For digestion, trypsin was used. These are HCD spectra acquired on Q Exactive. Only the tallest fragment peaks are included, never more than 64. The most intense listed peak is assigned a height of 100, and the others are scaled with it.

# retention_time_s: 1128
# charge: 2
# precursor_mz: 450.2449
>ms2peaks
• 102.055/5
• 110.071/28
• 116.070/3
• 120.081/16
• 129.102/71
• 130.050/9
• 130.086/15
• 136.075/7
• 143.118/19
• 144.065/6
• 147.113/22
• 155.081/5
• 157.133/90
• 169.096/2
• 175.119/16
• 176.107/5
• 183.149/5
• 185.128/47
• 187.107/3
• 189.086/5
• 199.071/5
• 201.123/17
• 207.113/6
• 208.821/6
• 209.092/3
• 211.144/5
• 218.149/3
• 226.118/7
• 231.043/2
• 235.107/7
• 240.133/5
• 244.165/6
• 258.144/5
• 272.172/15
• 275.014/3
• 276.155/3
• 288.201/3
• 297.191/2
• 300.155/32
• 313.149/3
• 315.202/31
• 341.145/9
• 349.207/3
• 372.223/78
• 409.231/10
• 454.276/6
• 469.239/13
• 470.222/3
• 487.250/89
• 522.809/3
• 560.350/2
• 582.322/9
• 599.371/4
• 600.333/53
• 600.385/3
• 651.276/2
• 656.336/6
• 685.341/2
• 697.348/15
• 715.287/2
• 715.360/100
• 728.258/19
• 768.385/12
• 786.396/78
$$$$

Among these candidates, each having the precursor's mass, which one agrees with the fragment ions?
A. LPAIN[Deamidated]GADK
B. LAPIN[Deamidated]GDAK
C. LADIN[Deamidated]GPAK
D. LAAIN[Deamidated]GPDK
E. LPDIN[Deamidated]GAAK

C: LADIN[Deamidated]GPAK. A count of matched b and y ions gives 3 for A, 5 for B, 10 for C, 4 for D and 4 for E.

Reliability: 0.99
Ion assignments:
147.113,y1
218.149,y2
315.202,y3
372.223,y4
487.250,y5
600.333,y6
715.360,y7
786.396,y8
185.128,b2
300.155,b3
129.102,y1-H2O
130.086,y1-NH3
201.123,y2-NH3
297.191,y3-H2O
470.222,y5-NH3
697.348,y7-H2O
768.385,y8-H2O
157.133,a2
155.081,int GP
169.096,int PA
226.118,int GPA
341.145,int N[Deamidated]GPA